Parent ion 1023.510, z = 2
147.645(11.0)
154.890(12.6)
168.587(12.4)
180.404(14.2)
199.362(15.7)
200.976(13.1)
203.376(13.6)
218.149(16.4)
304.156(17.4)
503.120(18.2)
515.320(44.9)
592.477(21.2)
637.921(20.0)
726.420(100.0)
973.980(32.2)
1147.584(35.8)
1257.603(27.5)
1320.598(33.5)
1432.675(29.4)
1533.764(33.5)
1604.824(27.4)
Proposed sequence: VPTGSATGDLSGNYPNPTVAK
Confidence: 90%
PTMs: none; Chemical formula: C88H140N24O32; Intensity explained: 54%; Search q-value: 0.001; Source protein: Cell wall surface anchor family protein (Bd0884, Q6MPH0); Organism: Bdellovibrio bacteriovorus; Measured neutral mass: 2045.005 Da; Stretches of unproven order: P2-A6, T7-L10, S11-Y14, P15-N16, P17-V19, A20-K21
Annotated peaks: y2 at 218.15, y5 at 515.32, y7 at 726.42, y11 at 1147.58, y15 at 1533.76, y20 2+ at 973.98, b14 at 1320.60

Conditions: Sample conditions: organism: Bdellovibrio bacteriovorus; material: cells; extract: whole cell extract; method: Q Exactive, HCD, 120 min gradient. Digestion of the proteins employed trypsin. Frag. method: HCD.